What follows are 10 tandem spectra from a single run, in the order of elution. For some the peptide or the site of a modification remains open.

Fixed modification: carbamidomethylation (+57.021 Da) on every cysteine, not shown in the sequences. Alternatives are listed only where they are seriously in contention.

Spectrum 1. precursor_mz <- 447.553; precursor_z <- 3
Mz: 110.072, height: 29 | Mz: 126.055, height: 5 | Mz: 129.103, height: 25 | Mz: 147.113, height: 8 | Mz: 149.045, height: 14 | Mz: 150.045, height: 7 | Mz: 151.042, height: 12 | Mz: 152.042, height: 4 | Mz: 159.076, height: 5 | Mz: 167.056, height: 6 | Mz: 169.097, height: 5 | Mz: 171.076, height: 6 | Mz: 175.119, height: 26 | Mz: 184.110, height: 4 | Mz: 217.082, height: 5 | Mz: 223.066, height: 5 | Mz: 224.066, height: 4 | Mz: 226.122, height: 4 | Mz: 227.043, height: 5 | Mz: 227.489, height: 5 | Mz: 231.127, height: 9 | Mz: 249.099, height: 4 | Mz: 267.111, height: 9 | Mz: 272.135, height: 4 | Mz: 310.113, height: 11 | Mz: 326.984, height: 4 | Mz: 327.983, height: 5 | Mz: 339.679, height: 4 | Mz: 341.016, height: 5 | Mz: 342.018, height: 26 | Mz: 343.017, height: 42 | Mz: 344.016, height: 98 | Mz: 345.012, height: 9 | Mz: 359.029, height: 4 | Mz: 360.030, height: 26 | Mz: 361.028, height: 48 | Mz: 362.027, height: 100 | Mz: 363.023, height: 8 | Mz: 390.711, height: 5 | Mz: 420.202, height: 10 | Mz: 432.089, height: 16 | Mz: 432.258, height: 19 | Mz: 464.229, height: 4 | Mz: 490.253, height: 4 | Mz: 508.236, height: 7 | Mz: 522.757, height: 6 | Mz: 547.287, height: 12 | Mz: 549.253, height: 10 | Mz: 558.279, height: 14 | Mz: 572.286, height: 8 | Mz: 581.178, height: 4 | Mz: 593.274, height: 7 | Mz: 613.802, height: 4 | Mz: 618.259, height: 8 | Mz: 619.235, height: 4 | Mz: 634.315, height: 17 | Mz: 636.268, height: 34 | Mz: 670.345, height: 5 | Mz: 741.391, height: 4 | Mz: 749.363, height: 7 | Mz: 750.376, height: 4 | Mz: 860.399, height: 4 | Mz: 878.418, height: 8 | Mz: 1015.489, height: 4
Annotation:
mz,ion
175.119,y1
420.202,y3
549.253,y4
749.363,y6
878.418,y7
508.236,y8^2
572.286,y9^2
613.802,y10^2
272.135,y2-17
618.259,y5-18
860.399,y7-18
110.072,Imm-H
Proposed peptide: NT(-18.01)KHEISEMNR
Est. probability: 75%
Next best: anything else (confidence 25%)

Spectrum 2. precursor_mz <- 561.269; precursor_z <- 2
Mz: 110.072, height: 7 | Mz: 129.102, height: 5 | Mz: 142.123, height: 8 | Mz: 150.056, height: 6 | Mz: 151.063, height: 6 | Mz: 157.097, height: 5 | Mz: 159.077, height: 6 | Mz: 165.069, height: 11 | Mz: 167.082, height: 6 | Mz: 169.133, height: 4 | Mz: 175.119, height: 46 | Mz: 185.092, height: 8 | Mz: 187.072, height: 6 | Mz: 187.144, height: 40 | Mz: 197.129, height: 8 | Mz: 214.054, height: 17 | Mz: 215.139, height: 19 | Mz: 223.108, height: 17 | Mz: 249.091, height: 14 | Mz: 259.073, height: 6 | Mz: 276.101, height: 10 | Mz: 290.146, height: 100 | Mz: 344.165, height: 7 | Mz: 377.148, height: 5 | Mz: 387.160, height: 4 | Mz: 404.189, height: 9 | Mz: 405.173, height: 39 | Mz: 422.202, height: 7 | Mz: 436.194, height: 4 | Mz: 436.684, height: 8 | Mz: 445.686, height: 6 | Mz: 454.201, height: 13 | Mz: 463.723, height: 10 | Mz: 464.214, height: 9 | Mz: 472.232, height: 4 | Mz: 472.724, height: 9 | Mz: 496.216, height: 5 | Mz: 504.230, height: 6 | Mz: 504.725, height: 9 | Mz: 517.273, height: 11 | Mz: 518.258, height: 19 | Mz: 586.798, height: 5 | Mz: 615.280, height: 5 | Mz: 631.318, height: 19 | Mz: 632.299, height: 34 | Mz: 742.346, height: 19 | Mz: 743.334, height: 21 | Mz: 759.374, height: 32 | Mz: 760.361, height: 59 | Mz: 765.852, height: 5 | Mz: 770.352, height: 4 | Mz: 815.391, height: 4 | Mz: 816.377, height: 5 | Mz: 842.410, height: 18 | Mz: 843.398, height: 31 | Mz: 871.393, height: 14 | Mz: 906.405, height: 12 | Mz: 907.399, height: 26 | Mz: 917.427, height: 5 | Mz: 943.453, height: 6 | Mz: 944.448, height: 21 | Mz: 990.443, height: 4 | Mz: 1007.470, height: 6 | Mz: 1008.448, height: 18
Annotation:
mz,ion
175.119,y1
290.146,y2
405.173,y3
518.258,y4
632.299,y5
760.361,y6
907.399,y7
454.201,y7^2
1008.448,y8
504.725,y8^2
215.139,b2
387.160,y3-18
615.280,y5-17
742.346,y6-18
743.334,y6-17
843.398,y7-64
422.202,y7-64^2
445.686,y7-17^2
944.448,y8-64
472.724,y8-64^2
496.216,y8-17^2
197.129,b2-18
344.165,b3-18
187.144,a2
249.091,int(TM(+15.99))
276.101,int(M(+15.99)Q)
377.148,int(TM(+15.99)Q)
Proposed peptide: LTM(+15.99)QNLN(+0.98)DR
Est. probability: 45%
Next best: ITM(+15.99)QNLN(+0.98)DR (confidence 45%)

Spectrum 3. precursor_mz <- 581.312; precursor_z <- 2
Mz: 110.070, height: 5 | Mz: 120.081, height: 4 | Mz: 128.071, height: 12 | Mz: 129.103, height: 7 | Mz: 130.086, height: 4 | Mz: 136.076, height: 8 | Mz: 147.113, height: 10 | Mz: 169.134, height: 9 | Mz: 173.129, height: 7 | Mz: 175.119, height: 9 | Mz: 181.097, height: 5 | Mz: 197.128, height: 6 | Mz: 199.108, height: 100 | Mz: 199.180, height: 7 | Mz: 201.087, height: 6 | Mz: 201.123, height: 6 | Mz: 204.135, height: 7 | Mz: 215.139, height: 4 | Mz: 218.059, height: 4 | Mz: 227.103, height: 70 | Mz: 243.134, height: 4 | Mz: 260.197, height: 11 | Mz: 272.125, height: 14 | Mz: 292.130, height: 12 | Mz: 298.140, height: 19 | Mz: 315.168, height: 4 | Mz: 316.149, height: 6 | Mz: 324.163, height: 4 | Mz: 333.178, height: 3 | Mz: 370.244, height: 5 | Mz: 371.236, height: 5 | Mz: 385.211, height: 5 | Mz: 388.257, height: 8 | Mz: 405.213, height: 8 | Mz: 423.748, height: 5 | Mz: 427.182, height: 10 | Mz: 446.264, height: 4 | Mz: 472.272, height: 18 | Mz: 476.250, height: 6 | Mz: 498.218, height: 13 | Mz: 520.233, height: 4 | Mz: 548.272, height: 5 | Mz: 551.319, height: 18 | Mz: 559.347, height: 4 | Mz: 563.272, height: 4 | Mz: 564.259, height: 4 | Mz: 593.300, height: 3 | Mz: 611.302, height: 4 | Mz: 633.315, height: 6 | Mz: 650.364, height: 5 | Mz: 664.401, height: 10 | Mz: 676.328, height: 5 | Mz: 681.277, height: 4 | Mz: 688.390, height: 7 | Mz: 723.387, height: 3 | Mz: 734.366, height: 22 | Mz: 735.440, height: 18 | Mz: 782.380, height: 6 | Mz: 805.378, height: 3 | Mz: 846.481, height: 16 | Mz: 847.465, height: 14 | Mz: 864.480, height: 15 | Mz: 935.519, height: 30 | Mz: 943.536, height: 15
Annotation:
mz,ion
147.113,y1
260.197,y2
388.257,y3
551.319,y4
664.401,y5
735.440,y6
864.480,y7
935.519,y8
227.103,b2
298.140,b3
427.182,b4
498.218,b5
611.302,b6
129.103,y1-18
130.086,y1-17
370.244,y3-18
846.481,y7-18
847.465,y7-17
593.300,b6-18
199.108,a2
201.087,int(EA)
272.125,int(AEA)
292.130,int(YQ)
385.211,int(AEAL)
405.213,int(LYQ)
476.250,int(ALYQ)
136.076,Imm-Y
Proposed peptide: (+26.02)-AEAEALYQIK
Est. probability: 85%
Next best: anything else (confidence 15%)
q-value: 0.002
Source protein: KRT4 protein (KRT4, A4IFP2)
Taxon: Bos taurus

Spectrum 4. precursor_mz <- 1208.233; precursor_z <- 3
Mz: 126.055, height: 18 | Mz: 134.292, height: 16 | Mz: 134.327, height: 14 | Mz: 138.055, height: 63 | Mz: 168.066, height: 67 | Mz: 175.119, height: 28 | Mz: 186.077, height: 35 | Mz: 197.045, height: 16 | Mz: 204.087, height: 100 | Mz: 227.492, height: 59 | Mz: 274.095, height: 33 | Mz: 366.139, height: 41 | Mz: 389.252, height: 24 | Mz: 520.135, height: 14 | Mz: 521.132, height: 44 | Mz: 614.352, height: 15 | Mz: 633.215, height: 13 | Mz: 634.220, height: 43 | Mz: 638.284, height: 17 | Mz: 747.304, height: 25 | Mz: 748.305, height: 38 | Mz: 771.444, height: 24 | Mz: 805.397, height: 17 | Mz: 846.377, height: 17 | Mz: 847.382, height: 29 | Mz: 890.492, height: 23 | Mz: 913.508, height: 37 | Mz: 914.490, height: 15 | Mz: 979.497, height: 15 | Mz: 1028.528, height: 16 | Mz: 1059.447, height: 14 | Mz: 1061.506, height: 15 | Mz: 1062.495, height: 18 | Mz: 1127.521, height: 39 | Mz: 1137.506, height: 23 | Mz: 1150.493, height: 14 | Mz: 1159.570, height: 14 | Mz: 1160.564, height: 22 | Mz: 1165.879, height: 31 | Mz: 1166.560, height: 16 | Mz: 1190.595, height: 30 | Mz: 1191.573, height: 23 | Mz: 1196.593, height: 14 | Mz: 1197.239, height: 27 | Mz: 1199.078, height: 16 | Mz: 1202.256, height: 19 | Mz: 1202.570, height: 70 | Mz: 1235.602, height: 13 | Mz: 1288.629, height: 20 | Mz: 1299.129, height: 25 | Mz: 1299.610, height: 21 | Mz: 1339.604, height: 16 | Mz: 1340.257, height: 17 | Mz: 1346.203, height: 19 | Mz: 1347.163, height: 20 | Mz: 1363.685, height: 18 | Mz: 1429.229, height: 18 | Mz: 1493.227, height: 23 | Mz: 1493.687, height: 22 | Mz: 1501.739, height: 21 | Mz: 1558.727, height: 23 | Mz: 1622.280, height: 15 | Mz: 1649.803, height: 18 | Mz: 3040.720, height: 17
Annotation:
mz,ion
175.119,y1
389.252,y3
771.444,y7
913.508,y9
1028.528,y10
1159.570,y11
1288.629,y12
1501.739,y14
1299.129,y24^2
1493.227,y27^2
1622.280,y29^2
1127.521,y30^3
638.284,b5
1061.506,b18^2
1202.570,precursor-17^3
Proposed peptide: KNHEEEMKEFSNQLAGQVNVEMDAAPAVDLTR with a sodium ion in place of a proton (+21.982 Da) (unlocalised)
Est. probability: 40%
Next best: anything else (confidence 60%)

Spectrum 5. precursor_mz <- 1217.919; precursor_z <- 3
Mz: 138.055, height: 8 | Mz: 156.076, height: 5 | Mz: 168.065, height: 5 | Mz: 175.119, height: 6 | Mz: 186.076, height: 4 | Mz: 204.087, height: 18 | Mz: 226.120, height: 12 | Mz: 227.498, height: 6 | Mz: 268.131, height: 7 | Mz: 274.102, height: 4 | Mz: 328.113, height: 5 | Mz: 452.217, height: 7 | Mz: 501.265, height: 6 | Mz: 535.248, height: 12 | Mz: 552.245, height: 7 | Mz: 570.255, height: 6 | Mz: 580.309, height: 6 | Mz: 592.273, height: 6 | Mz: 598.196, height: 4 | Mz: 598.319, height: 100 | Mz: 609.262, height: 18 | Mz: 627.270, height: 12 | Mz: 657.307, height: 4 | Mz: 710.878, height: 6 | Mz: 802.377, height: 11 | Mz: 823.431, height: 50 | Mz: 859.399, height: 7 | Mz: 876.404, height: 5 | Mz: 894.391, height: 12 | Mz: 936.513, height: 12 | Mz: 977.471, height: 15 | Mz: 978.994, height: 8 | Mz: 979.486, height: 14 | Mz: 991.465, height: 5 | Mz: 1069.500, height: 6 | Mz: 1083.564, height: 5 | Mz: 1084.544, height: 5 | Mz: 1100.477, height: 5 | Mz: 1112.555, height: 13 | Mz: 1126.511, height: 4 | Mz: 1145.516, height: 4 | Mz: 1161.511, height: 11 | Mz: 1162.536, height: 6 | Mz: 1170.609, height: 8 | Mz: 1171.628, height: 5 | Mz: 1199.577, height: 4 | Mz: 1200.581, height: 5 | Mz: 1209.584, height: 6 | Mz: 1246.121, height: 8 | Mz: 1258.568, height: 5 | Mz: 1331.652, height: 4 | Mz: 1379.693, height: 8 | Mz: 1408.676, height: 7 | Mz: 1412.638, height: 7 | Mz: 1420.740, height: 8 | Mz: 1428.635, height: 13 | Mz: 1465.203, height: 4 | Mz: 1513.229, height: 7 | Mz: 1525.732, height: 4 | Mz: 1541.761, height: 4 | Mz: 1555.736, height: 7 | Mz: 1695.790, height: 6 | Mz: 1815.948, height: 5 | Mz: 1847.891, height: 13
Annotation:
mz,ion
501.265,y4
598.319,y5
823.431,y7
936.513,y8
1083.564,y9
1170.609,y10
978.994,y18^2
1112.555,y21^2
1246.121,y24^2
1379.693,y27^2
1513.229,y30^2
1541.761,y31^2
274.102,b3
570.255,b7
627.270,b8
894.391,b11
991.465,b12
1161.511,b14
1258.568,b15
1428.635,b17
1695.790,b20
580.309,y5-18
552.245,b7-18
609.262,b8-18
226.120,int(PQ)
268.131,int(GPP(+15.99))
535.248,int(PP(+15.99)GPP(+15.99)G)
Proposed peptide: TGDAGPAGPP(+15.99)GPP(+15.99)GPP(+15.99)GPP(+15.99)GPPSGGYDLSFLPQPPQEK
Est. probability: 35%
Next best: anything else (confidence 65%)

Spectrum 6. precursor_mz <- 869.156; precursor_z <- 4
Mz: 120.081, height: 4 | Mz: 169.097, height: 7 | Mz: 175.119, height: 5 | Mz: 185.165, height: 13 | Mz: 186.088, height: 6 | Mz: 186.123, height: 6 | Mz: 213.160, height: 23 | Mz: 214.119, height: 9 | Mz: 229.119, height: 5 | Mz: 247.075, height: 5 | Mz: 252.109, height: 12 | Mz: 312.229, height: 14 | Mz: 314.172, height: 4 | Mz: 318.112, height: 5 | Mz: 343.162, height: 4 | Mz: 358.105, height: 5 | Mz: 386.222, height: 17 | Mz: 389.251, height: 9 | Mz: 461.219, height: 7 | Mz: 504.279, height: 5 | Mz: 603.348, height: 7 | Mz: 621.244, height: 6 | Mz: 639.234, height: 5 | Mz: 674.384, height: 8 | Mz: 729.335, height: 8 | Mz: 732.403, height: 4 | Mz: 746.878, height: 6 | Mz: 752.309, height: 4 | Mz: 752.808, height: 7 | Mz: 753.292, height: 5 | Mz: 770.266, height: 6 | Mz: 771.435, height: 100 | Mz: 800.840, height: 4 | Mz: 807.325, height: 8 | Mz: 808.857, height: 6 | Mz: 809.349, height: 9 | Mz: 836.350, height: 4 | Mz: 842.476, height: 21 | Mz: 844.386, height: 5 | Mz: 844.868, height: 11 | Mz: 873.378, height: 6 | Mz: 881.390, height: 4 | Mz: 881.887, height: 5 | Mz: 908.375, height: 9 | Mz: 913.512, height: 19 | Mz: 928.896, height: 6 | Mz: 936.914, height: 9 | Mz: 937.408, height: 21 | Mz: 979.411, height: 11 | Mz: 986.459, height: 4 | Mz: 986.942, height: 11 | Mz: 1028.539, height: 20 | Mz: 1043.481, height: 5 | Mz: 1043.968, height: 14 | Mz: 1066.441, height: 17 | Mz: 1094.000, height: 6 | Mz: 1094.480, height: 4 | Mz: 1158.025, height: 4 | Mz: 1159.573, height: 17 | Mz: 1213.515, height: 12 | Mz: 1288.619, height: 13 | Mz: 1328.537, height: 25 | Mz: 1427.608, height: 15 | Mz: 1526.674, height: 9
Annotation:
mz,ion
175.119,y1
389.251,y3
504.279,y4
603.348,y5
674.384,y6
771.435,y7
386.222,y7^2
842.476,y8
913.512,y9
1028.539,y10
1159.573,y11
1288.619,y12
252.109,b2
639.234,b5
752.808,b12^2
809.349,b13^2
844.868,b14^2
873.378,b15^2
937.408,b16^2
986.942,b17^2
1043.968,b18^2
729.335,b19^3
1158.025,b20^2
186.123,y3-18^2
800.840,b13-17^2
836.350,b14-17^2
928.896,b16-17^2
169.097,int(AP)
186.088,int(GQ)
214.119,int(VN)
229.119,int(VE)
247.075,int(MD)
318.112,int(MDA)
343.162,int(NVE)
120.081,Imm-F
Proposed peptide: NHEEEMKEFSN(+0.98)QLAGQVNVEMDAAPAVDLTR
Est. probability: 80%
Next best: NHEEEMKEFSNQ(+0.98)LAGQVNVEMDAAPAVDLTR (confidence 10%)
Source protein: KRT15 protein (KRT15, Q17QL7)
Taxon: Bos taurus

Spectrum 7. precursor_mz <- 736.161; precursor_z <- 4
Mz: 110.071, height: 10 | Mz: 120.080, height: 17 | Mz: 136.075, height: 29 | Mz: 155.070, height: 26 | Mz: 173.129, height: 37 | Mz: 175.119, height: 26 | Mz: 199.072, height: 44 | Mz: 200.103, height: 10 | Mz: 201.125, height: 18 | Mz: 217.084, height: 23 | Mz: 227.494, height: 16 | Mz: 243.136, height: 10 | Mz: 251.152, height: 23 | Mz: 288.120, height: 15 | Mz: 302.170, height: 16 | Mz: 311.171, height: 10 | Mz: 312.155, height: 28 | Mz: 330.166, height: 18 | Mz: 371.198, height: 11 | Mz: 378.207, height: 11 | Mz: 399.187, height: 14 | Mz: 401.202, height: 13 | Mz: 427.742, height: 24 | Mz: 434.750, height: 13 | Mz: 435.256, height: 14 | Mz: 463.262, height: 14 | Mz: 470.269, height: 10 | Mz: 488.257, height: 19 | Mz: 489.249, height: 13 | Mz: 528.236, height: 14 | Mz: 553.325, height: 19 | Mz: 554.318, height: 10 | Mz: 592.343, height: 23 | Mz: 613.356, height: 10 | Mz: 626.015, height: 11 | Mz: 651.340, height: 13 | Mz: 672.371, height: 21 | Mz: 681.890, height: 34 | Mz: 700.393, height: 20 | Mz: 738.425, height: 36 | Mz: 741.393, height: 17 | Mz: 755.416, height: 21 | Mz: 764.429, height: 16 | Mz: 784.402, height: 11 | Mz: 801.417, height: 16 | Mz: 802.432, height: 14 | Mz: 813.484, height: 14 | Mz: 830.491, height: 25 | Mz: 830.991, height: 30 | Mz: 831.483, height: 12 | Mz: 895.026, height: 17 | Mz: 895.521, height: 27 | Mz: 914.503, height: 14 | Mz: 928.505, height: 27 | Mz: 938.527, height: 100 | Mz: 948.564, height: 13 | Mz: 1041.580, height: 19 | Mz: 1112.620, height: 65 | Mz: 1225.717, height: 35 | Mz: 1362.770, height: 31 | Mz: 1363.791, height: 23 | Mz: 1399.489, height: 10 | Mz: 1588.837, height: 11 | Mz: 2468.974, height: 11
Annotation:
mz,ion
175.119,y1
488.257,y5
801.417,y8
914.503,y9
311.171,b4
741.393,b8
784.402,y8-17
136.075,Imm-Y
Proposed peptide: (+26.02)-VGAGAPVYLAAVLEYLTAEILELAGNAAR
Est. probability: 30%
Next best: anything else (confidence 70%)

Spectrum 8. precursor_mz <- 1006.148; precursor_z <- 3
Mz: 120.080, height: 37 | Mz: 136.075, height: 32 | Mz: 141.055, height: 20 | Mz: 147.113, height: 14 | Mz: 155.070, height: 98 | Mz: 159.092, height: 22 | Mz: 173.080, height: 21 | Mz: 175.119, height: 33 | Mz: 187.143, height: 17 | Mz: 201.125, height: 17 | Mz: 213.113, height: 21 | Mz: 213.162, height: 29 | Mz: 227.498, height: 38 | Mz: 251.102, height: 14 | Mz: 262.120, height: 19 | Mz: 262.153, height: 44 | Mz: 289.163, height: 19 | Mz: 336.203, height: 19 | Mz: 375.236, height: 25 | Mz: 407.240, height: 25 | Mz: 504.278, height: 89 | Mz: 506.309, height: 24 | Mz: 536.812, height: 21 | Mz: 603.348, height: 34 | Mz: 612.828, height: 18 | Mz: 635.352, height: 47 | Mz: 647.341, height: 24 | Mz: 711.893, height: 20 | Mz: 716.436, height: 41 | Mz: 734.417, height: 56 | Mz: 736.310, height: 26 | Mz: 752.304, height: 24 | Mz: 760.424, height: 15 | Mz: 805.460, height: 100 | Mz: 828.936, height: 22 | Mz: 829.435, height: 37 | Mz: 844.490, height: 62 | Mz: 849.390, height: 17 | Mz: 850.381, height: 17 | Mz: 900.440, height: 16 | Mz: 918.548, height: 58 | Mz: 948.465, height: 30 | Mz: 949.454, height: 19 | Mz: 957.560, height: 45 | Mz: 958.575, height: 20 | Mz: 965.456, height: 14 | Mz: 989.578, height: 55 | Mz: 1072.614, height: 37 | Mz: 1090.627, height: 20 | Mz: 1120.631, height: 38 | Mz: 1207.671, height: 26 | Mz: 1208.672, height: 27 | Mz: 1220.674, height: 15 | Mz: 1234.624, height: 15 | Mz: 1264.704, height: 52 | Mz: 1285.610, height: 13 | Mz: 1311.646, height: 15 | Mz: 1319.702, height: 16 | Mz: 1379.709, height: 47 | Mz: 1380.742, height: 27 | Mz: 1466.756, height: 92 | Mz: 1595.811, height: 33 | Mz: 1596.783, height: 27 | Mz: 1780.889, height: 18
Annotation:
mz,ion
175.119,y1
289.163,y2
736.310,y6
849.390,y7
948.465,y8
1285.610,y23^2
213.162,b2
647.341,b6
760.424,b7
251.102,y4-17^2
829.435,b8-18
136.075,Imm-Y
Proposed peptide: VLYAAELSQM(+15.99)QTQ(+0.98)VSDTSVVLSMDNNR
Est. probability: 10%
Next best: VLYAAELSQM(+15.99)Q(+0.98)TQVSDTSVVLSMDNNR (confidence 10%); VLYAAELSQ(+0.98)M(+15.99)QTQVSDTSVVLSMDNNR (confidence 10%); anything else (confidence 70%)

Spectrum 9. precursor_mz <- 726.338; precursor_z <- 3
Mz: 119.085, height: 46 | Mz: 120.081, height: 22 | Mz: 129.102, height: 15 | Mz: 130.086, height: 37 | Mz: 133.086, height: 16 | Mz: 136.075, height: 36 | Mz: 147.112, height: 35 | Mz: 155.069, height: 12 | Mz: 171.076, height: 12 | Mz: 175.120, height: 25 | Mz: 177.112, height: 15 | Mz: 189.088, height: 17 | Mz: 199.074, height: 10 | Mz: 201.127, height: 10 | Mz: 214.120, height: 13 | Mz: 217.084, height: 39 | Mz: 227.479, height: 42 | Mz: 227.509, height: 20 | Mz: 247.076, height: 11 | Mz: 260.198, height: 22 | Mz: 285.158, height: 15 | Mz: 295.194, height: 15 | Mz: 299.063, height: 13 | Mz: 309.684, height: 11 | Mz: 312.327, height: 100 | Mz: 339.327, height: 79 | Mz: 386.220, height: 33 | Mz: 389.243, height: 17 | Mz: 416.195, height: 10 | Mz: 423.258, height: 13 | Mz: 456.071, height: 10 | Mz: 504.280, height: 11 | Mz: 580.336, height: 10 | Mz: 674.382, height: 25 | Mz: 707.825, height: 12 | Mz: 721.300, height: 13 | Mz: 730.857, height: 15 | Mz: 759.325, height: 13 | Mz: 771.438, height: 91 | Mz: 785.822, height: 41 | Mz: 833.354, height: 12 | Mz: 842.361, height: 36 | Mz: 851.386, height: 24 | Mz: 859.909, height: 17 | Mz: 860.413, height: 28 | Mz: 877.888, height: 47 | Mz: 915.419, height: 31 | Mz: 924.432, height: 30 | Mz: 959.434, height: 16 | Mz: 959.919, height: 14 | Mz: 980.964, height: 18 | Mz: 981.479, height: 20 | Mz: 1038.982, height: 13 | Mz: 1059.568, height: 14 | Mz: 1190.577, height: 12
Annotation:
mz,ion
147.112,y1
260.198,y2
423.258,y3
859.909,y14^2
924.432,y15^2
980.964,y16^2
217.084,b2
129.102,y1-18
130.086,y1-17
851.386,y14-17^2
915.419,y15-18^2
199.074,b2-18
189.088,a2
136.075,Imm-Y
860.413,y14^2 13C
Proposed peptide: TDLEMQIESLNEELAYLK + a calcium ion in place of two protons (+37.947 Da) (site open)
Est. probability: 40%
Next best: anything else (confidence 60%)

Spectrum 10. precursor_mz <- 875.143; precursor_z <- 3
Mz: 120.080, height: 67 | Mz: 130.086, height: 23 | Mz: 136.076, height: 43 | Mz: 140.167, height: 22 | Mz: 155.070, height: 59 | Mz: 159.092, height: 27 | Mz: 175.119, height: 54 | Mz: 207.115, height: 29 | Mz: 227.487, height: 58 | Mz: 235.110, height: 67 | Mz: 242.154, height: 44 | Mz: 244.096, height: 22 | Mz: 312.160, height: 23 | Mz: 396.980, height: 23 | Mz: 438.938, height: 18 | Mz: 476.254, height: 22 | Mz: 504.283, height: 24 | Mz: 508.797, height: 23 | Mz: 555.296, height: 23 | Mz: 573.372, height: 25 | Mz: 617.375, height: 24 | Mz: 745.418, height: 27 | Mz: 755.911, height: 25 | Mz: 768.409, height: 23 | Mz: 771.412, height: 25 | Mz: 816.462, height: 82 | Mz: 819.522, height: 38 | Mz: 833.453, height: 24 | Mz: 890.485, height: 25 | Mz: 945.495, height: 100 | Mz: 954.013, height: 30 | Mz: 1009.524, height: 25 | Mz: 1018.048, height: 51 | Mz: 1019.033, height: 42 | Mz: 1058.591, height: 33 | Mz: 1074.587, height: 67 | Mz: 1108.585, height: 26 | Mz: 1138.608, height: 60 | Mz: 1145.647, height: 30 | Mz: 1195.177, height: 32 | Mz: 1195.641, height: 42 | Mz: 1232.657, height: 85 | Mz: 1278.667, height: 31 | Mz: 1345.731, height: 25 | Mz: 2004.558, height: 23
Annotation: -
Proposed peptide: no reliable match

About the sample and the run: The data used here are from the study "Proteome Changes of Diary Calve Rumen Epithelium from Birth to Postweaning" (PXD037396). The sample derives from Bos taurus. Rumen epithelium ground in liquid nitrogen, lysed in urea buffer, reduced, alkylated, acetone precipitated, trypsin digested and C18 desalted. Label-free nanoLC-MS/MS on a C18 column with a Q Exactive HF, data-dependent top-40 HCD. Experimental condition: strain: Holstein; material: rumen epithelium. The peptides come from proteins digested with trypsin. Instrument = Q Exactive HF; fragmentation = HCD.